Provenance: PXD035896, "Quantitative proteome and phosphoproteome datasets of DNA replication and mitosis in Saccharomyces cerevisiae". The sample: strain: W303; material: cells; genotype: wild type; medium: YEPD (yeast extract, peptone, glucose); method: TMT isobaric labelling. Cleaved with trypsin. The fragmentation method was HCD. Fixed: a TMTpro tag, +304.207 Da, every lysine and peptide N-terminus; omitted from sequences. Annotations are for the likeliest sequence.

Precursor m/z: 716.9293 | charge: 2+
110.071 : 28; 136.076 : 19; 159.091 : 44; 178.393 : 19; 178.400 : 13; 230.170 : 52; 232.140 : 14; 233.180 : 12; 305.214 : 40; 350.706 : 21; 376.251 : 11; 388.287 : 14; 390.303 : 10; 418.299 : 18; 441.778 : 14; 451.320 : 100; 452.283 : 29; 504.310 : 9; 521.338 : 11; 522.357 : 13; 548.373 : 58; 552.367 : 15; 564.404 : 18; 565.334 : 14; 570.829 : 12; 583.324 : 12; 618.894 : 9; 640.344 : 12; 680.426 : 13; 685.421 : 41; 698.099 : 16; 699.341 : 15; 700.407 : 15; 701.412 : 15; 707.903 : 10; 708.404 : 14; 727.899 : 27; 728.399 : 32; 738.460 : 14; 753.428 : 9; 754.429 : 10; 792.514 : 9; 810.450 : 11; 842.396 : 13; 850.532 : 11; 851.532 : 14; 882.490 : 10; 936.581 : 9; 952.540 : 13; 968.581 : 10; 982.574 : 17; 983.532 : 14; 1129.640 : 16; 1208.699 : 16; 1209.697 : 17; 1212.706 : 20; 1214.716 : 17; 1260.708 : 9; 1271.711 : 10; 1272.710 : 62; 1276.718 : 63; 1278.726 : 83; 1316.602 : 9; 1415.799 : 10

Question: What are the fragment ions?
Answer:
y1 +K 451.320
y2 +T 552.367
y4 +GA 680.426
y6 +GL 850.532
b1 +F 452.283
b2 +M 583.324
b3 +G 640.344
b4 +L 753.428
b5 +G 810.450
whole tag 305.214

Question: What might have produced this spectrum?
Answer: {"FMGLGATK": "very strong"}

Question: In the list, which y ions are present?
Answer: y1, y2, y4 and y6.

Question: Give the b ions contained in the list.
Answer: b1, b2, b3, b4 and b5.

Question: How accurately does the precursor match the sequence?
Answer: Calculated m/z: 716.9275; error: +2.5 ppm.